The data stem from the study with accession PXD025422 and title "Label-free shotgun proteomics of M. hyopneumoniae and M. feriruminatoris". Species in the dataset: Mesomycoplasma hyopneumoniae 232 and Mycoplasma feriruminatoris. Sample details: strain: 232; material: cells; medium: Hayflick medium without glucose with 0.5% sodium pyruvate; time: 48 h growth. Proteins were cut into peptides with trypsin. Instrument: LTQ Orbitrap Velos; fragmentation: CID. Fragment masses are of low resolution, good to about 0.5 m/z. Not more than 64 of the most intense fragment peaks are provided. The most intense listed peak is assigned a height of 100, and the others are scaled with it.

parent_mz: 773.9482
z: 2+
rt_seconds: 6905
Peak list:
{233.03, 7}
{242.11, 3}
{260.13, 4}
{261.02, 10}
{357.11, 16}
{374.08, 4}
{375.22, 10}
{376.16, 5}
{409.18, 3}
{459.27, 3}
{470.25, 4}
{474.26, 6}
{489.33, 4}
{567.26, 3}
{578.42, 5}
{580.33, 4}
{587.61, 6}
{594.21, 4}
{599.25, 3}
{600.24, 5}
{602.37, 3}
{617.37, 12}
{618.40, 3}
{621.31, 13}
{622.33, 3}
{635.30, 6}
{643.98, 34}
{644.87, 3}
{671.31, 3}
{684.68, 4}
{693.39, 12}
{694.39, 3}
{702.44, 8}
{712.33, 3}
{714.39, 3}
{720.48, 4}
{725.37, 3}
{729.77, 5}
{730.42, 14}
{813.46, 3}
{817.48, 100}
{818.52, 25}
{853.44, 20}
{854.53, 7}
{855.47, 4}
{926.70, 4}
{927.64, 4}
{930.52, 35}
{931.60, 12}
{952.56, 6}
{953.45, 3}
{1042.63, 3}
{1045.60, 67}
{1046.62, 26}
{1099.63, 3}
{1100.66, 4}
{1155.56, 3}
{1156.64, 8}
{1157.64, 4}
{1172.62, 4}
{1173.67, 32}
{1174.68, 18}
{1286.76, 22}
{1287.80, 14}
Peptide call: FIIQDLPVFVDLK
Confidence: 0.99
Mods: none
Calculated monoisotopic mass: 1545.8807 Da
Mass error: +0.8 ppm
Explained intensity: 72%
Backbone bonds with an ion: 10 of 12
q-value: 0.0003
Measured neutral mass: 1545.882 Da
Stretches of unproven order: F1-I2, L12-K13
Ions assigned: y2 = 260.13; y3 = 375.22; y4 = 474.26; y5 = 621.31; y6 = 720.48; y7 = 817.48; y8 = 930.52; y9 = 1045.60; y10 = 1173.67; y11 = 1286.76; y11^2 = 643.98; b2 = 261.02; b5 = 617.37; b6 = 730.42; b10 = 1172.62; y2-H2O = 242.11; y10-NH3 = 1156.64; b5-H2O = 599.25; b5-NH3 = 600.24; b6-H2O = 712.33; y6-H2O or a6 = 702.44; b5+i = 618.40; y5+i = 622.33; y7+i = 818.52; y8+i = 931.60; y9+i = 1046.62; y10-NH3+i = 1157.64; y10+i = 1174.68